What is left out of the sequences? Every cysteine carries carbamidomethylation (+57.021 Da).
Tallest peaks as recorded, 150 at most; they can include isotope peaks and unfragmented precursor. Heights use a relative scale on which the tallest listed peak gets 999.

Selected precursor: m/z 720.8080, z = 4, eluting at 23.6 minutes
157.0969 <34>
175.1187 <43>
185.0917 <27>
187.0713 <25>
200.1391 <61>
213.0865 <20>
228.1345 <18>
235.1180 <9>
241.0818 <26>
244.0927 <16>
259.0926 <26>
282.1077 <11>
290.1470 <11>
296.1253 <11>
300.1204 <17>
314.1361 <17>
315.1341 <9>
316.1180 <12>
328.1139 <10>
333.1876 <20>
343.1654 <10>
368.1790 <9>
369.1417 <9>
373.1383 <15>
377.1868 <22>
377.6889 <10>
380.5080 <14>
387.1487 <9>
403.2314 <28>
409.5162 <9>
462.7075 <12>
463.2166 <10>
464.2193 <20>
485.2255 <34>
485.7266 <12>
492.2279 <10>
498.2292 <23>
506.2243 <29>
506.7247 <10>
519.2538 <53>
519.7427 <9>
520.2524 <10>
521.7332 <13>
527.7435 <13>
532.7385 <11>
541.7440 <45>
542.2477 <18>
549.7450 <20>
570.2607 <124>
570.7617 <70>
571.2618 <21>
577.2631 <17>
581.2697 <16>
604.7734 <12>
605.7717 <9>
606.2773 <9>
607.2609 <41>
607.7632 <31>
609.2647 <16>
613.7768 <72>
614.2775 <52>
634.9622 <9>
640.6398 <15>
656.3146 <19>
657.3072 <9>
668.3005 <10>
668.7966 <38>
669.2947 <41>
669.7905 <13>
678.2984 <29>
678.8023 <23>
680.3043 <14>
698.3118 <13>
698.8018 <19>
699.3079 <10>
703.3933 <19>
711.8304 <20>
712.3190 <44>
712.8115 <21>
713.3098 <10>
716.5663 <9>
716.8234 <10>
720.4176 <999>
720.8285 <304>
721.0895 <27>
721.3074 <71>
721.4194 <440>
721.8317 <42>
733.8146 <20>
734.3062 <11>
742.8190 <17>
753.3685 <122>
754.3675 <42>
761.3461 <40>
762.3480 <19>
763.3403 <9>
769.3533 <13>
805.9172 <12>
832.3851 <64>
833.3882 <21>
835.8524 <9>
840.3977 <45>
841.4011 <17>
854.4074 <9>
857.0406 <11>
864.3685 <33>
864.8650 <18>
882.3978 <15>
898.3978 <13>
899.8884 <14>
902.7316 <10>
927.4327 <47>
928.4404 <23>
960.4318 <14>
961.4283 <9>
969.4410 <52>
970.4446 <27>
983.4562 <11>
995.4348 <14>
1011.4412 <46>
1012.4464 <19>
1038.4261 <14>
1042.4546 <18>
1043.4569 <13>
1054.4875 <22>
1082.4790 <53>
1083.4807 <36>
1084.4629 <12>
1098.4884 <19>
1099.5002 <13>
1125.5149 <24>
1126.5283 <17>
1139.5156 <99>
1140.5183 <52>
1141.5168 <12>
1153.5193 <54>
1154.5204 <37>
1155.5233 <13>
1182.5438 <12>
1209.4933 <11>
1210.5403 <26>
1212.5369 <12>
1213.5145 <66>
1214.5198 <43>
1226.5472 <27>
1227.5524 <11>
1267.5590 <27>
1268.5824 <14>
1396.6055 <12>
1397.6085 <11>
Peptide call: SPEGPREEEAAGGEEESPDSSPHGEASR
Probability: 0.99
Modified residues: none | Matched intensity: 40% | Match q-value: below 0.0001 | Source protein: Chloride intracellular channel protein 6 (CLIC6, Q96NY7) | Protein's organism: Homo sapiens | Precursor neutral mass: 2879.203 Da
Annotated peaks:
a(2): 157.0969
y(1): 175.1187
b(2): 185.0917
internal-EG: 187.0713
internal-PD: 213.0865
internal-PH: 235.1180
internal-EE-H2O: 241.0818
internal-GGE: 244.0927
internal-EE: 259.0926
internal-SPD-H2O: 282.1077
b(3)-H2O: 296.1253
internal-SPD: 300.1204
b(3): 314.1361
internal-AGGE: 315.1341
internal-GEE: 316.1180
y(3): 333.1876
b(7)-H2O^2: 368.1790
internal-GGEE: 373.1383
y(11)^3: 380.5080
y(12)^3: 409.5162
y(9)^2: 464.2193
b(9)^2: 506.2243
b(9)^2+i: 506.7247
y(5): 519.2538
y(5)+i: 520.2524
y(10)^2: 521.7332
b(10)-H2O^2: 532.7385
b(10)^2: 541.7440
b(10)^2+i: 542.2477
y(11)^2: 570.2607
y(11)^2+i: 570.7617
y(11)^2+2i: 571.2618
b(11)^2: 577.2631
y(12)-H2O^2: 604.7734
y(12)^2: 613.7768
y(12)^2+i: 614.2775
y(6): 656.3146
y(13)-H2O^2: 669.2947
y(13)-H2O^2+i: 669.7905
y(13)^2: 678.2984
y(13)^2+i: 678.8023
b(14)^2: 698.8018
b(14)^2+i: 699.3079
y(14)-H2O^2: 733.8146
y(14)-NH3^2: 734.3062
y(14)^2: 742.8190
y(7): 753.3685
y(7)+i: 754.3675
y(16)^2: 835.8524
y(8): 840.3977
y(8)+i: 841.4011
a(8): 854.4074
y(17)^2: 864.3685
y(17)^2+i: 864.8650
b(8): 882.3978
y(18)^2: 899.8884
y(9): 927.4327
y(9)+i: 928.4404
b(9): 1011.4412
b(9)+i: 1012.4464
y(10): 1042.4546
y(10)+i: 1043.4569
a(10): 1054.4875
b(10): 1082.4790
b(10)+i: 1083.4807
y(11): 1139.5156
y(11)+i: 1140.5183
y(11)+2i: 1141.5168
b(11): 1153.5193
b(11)+i: 1154.5204
b(11)+2i: 1155.5233
a(12): 1182.5438
b(12): 1210.5403
y(12): 1226.5472
y(12)+i: 1227.5524
b(13): 1267.5590
b(14): 1396.6055
b(14)+i: 1397.6085

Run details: The sample was obtained from Homo sapiens. Sample conditions: material: retinal pigment epithelium, organelle-enriched fraction; clinical group: early AMD (Minnesota Grading System stage 2). Proteolysis was carried out with trypsin. Data acquired on Orbitrap Fusion Lumos.